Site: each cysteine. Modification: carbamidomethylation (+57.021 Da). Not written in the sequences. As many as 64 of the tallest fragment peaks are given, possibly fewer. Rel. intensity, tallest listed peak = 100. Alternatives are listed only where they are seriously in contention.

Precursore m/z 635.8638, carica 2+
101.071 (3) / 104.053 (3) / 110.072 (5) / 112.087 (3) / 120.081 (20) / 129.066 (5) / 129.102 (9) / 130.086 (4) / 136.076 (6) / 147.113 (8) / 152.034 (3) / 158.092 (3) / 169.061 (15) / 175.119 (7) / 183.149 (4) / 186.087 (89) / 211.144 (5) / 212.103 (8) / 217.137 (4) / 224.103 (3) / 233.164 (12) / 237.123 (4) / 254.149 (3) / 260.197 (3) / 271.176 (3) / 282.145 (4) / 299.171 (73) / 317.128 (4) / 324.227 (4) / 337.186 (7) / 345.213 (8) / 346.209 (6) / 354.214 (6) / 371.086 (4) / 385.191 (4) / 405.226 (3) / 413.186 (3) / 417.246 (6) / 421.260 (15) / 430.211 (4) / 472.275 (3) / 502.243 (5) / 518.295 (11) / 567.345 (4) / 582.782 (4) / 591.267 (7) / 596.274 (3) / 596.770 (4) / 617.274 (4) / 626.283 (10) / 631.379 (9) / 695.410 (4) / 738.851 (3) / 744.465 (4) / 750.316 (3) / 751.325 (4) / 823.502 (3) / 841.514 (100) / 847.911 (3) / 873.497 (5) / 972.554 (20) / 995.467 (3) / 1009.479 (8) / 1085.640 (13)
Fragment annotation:
- Q immonium, 101.071
- M immonium, 104.053
- internal AG, 129.066
- y1-H2O, 129.102
- y1-NH3, 130.086
- y1, 147.113
- a2, 158.092
- b2-NH3, 169.061
- internal PL-CO, 183.149
- b2, 186.087
- internal PL, 211.144
- a3, 271.176
- b3-NH3, 282.145
- b3, 299.171
- internal PLL, 324.227
- y4, 346.209
- b4-NH3, 413.186
- y5, 417.246
- y9++, 421.260
- b4, 430.211
- y6, 518.295
- y7, 631.379
- y8, 744.465
- y9-H2O, 823.502
- y9, 841.514
- y10, 972.554
- y11, 1085.640
Match: GQLMPLLTAAGAK
Assignment confidence: 99%
Chemical formula: C56H99N15O16S
Mass error: +1.2 ppm
Bond coverage: 9 of 12
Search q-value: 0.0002
Protein: Glutaredoxin domain-containing protein (Mp_5g17290, A0AAF6BJA5)
Observed mass: 1269.713 Da
Order not fixed by the main ion series: G1-Q2, A10-A12

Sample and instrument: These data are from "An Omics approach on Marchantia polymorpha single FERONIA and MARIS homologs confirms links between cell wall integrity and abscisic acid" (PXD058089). Sample organism: Marchantia polymorpha. The protease used was trypsin. Measured on Q Exactive Plus (HCD).